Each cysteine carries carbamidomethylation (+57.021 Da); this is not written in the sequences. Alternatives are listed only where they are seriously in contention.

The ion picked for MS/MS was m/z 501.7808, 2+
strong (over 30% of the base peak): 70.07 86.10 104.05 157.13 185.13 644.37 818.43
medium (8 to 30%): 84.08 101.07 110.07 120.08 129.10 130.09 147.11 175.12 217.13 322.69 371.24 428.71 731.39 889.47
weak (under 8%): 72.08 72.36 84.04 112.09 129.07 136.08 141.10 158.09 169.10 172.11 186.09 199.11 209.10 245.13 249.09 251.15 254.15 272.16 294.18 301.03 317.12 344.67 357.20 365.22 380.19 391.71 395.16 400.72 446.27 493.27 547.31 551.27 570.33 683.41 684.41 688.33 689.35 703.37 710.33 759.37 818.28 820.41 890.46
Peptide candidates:
1. LASSPTSLAR: near certain
Modified residues: none
Theoretical neutral mass: 1001.5506 Da
Error: -3.5 ppm
Intensity explained: 54%
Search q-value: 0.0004
Protein: Uncharacterized protein (NITMOv2_1725, A0A0K2GB22)
Measured neutral mass: 1001.547 Da
Identified fragments:
86.10 imm L/I
157.13 a2
818.43 y8
185.13 b2
70.07 imm P
644.37 y6
175.12 y1
322.69 y6++
889.47 y9
731.39 y7
547.31 y5
272.16 b3
254.15 b3-H2O
446.27 y4
357.20 y7-H2O++
199.11 internal PT
112.09 imm R-NH3
493.27 p-NH3++
158.09 y1-NH3
400.72 y8-H2O++

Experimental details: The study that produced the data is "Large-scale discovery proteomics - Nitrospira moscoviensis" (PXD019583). The sample under study is from Nitrospira moscoviensis. Recorded for this sample: run type: fraction series; strain: M-1; genome: NZ_CP011801.1; material: cells; medium: NOB mineral salts medium with nitrite; setting: membrane bioreactor, steady state; extract: soluble protein fraction, high pH reversed-phase fractionated; fraction: high pH fraction 4. Proteins were proteolysed with trypsin. Data acquired on Q Exactive.